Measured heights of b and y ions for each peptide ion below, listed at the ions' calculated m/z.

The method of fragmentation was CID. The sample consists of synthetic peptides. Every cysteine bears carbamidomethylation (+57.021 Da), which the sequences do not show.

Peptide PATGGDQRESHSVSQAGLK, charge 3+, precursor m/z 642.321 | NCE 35
270.145 | 300 [b3]
317.218 | 100 [y3]
327.166 | 100 [b4]
384.188 | 100 [b5]
388.255 | 200 [y4]
463.756 | 600 [y9++]
499.215 | 1600 [b6]
500.228 | 400 [b10++]
507.272 | 900 [y10++]
516.314 | 100 [y5]
568.758 | 1500 [b11++]
571.794 | 200 [y11++]
603.346 | 1500 [y6]
612.274 | 1300 [b12++]
627.273 | 400 [b7]
649.844 | 100 [y12++]
661.808 | 200 [b13++]
702.414 | 800 [y7]
705.324 | 1899 [b14++]
713.873 | 5801 [y13++]
769.353 | 300 [b15++]
771.387 | 400 [y14++]
783.374 | 100 [b8]
789.446 | 1801 [y8]
799.898 | 900 [y15++]
804.872 | 400 [b16++]
828.408 | 3101 [y16++]
833.382 | 1100 [b17++]
878.932 | 10000 [y17++]
889.924 | 1300 [b18++]
912.417 | 800 [b9]
914.451 | 3501 [y18++]
926.505 | 200 [y9]
999.449 | 200 [b10]
1013.537 | 100 [y10]
1136.508 | 100 [b11]

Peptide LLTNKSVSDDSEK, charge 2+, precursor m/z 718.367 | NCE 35
227.175 | 200 [b2]
276.155 | 100 [y2]
328.223 | 300 [b3]
363.187 | 700 [y3]
478.214 | 1100 [y4]
479.764 | 300 [b9++]
497.738 | 100 [y9++]
554.759 | 500 [y10++]
570.361 | 1300 [b5]
593.241 | 700 [y5]
605.283 | 10000 [y11++]
657.393 | 700 [b6]
661.825 | 3799 [y12++]
680.273 | 2900 [y6]
756.461 | 1100 [b7]
779.342 | 1500 [y7]
843.493 | 400 [b8]
866.374 | 4199 [y8]
958.520 | 600 [b9]
1073.547 | 500 [b10]
1108.512 | 900 [y10]
1160.579 | 200 [b11]
1209.559 | 900 [y11]
1289.622 | 300 [b12]

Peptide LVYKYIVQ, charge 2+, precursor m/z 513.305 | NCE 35
147.076 | 400 [y1]
213.160 | 2600 [b2]
246.145 | 1000 [y2]
359.229 | 300 [y3]
376.223 | 500 [b3]
407.229 | 300 [y6++]
440.271 | 600 [b7++]
456.763 | 200 [y7++]
504.318 | 1700 [b4]
522.292 | 200 [y4]
650.387 | 600 [y5]
667.381 | 300 [b5]
780.465 | 1600 [b6]
813.451 | 10000 [y6]
879.534 | 4500 [b7]
912.519 | 200 [y7]

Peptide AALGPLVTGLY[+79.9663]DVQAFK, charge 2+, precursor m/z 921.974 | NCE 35
294.181 | 200 [y2]
365.218 | 400 [y3]
410.240 | 100 [b5]
493.277 | 500 [y4]
523.324 | 700 [b6]
592.345 | 500 [y5]
622.392 | 2200 [b7]
660.815 | 200 [y11++]
707.372 | 500 [y6]
723.440 | 1200 [b8]
765.884 | 4199 [y13++]
780.461 | 300 [b9]
794.395 | 4500 [y14++]
850.937 | 4500 [y15++]
886.455 | 200 [y16++]
893.545 | 1000 [b10]
950.402 | 1801 [y7]
1063.486 | 700 [y8]
1120.507 | 5801 [y9]
1136.575 | 300 [b11]
1221.555 | 10000 [y10]
1251.602 | 300 [b12]
1320.624 | 1801 [y11]
1350.671 | 600 [b13]
1433.708 | 200 [y12]
1478.729 | 500 [b14]
1530.760 | 400 [y13]
1549.766 | 400 [b15]
1587.782 | 200 [y14]
1696.835 | 300 [b16]

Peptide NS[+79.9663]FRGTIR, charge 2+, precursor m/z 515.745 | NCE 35
175.119 | 400 [y1]
288.203 | 200 [y2]
301.690 | 200 [y5++]
375.224 | 4900 [y6++]
389.251 | 100 [y3]
429.117 | 200 [b3]
446.272 | 400 [y4]
458.724 | 10000 [y7++]
585.218 | 200 [b4]
602.373 | 100 [y5]